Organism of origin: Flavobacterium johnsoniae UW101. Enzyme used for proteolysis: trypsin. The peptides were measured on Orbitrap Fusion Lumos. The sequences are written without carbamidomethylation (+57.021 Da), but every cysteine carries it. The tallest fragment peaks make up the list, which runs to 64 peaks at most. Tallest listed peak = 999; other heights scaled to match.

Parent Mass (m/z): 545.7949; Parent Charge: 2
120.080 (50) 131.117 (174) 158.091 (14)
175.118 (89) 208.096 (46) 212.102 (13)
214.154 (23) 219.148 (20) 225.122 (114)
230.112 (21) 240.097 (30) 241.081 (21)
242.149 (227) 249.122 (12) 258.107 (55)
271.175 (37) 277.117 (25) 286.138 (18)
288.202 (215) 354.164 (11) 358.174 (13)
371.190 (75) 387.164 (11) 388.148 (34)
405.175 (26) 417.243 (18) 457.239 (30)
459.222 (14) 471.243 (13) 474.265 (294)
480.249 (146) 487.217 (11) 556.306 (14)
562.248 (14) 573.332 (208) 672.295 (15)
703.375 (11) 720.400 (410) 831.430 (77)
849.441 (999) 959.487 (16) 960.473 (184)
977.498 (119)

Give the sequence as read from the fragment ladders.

The neutral mass calculated from the precursor m/z 545.7949 and charge 2+ is 1089.575 Da.

Starting from water plus a proton (19.018), the y series reads from the C-terminus:
y1 175.118: +156.100 = R
y2 288.202: +113.084 = L/I
y3 417.243: +129.041 = E
y4 474.265: +57.022 = G
y5 573.332: +99.067 = V
y6 720.400: +147.068 = F
y7 849.441: +129.041 = E
y8 977.498: +128.057 = Q
MH+ minus the last y ion: 113.08 = L/I

b series from the N-terminal end, starting value H+ (1.007):
b2 242.149: +241.142 = a gap, perhaps L/I + Q
b3 371.190: +129.041 = E

The sequence assigned to this spectrum is IQEFVGEIR, and its computed mass is 1089.582 Da. The ladders do not distinguish L from I.

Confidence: 99%
Peak annotations: 849.44 [y7], 720.40 [y6], 474.27 [y4], 242.15 [b2], 288.20 [y2], 573.33 [y5], 960.47 [y8-NH3], 480.25 [y8-H2O^2], 977.50 [y8], 225.12 [b2-NH3], 175.12 [y1], 831.43 [y7-H2O], 371.19 [b3], 258.11 [internal QE], 120.08 [immonium F], 271.18 [y2-NH3], 457.24 [y4-NH3], 240.10 [internal QE-H2O], 405.18 [internal QEF], 277.12 [internal EF], 214.15 [a2], 230.11 [internal QE-CO], 286.14 [internal VGE], 417.24 [y3], 959.49 [y8-H2O], 556.31 [y5-NH3], 158.09 [y1-NH3], 249.12 [internal EF-CO], 387.16 [internal QEF-H2O], 354.16 [b3-NH3], 703.38 [y6-NH3]